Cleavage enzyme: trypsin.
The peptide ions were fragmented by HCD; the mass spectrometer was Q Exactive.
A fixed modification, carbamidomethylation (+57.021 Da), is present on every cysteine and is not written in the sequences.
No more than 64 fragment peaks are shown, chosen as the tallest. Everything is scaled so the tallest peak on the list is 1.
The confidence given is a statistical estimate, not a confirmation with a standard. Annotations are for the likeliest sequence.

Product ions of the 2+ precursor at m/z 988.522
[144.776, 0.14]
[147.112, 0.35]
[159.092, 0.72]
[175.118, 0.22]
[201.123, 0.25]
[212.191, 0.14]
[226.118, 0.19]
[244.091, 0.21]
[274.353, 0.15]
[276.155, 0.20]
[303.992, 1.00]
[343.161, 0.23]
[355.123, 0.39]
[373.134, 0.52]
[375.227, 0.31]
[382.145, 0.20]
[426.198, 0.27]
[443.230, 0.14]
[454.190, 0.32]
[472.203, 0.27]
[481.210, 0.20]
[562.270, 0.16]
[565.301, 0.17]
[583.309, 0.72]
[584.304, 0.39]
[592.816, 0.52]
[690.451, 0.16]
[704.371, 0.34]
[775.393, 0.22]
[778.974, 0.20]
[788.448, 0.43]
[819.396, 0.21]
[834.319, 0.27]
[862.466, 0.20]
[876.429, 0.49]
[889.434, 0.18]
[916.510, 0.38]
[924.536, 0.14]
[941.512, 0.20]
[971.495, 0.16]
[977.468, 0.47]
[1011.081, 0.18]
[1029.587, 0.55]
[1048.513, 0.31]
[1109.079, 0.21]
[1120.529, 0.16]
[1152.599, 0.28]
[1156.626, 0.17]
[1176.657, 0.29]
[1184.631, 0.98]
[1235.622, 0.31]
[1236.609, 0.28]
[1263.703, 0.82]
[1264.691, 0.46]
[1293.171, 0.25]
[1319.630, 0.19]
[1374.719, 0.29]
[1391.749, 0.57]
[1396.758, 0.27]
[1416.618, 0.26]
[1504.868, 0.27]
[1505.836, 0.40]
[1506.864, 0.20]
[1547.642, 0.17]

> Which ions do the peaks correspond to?
y1 at 147.112, b2 at 244.091, y2 at 276.155, int. NEV at 343.161, b3-H2O at 355.123, b3 at 373.134, y3 at 375.227, b4-H2O at 454.190, b4 at 472.203, y7 at 788.448, y8 at 916.510, y9 at 1029.587, y10 at 1176.657, y11 at 1263.703, y12-NH3 at 1374.719, y12 at 1391.749

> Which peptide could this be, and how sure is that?
1) ENEVLQSFLQSQVVVEK: 99%

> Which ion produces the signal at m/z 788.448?
That's y7 at m/z 788.448, in other words the last 7 residues (SQVVVEK), charge 1+.